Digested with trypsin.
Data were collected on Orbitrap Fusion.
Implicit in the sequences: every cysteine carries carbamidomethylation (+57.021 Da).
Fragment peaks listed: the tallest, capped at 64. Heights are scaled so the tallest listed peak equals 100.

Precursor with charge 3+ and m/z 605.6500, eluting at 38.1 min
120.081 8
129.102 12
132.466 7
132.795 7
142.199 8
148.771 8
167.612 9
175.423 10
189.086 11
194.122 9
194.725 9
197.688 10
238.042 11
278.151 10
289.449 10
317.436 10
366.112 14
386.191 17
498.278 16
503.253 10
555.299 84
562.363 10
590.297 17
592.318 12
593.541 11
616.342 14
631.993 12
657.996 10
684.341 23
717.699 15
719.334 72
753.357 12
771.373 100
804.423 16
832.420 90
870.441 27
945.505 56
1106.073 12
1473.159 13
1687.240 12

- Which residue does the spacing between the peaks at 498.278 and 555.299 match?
  For a gap of 57.021, the match is glycine (G), with residue mass 57.021.

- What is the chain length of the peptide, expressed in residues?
  The peptide has 16 residues.

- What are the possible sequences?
  1) (-17.03)-QEVIHELIVSEGSHVR	0.99

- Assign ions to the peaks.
  y4 = 498.278; y5 = 555.299; y5^2+ = 278.151; y6 = 684.341; y7 = 771.373; y7^2+ = 386.191; y8 = 870.441; b5 = 590.297; b6 = 719.334; b7 = 832.420; b8 = 945.505; y7-H2O = 753.357; a7 = 804.423

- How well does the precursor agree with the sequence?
  Calculated m/z: 605.6514; error: -2.3 ppm.

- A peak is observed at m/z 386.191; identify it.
  The peak at m/z 386.191 comes from y7^2+, that is, the last 7 residues (SEGSHVR), charge 2+.

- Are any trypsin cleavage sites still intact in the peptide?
  None were missed.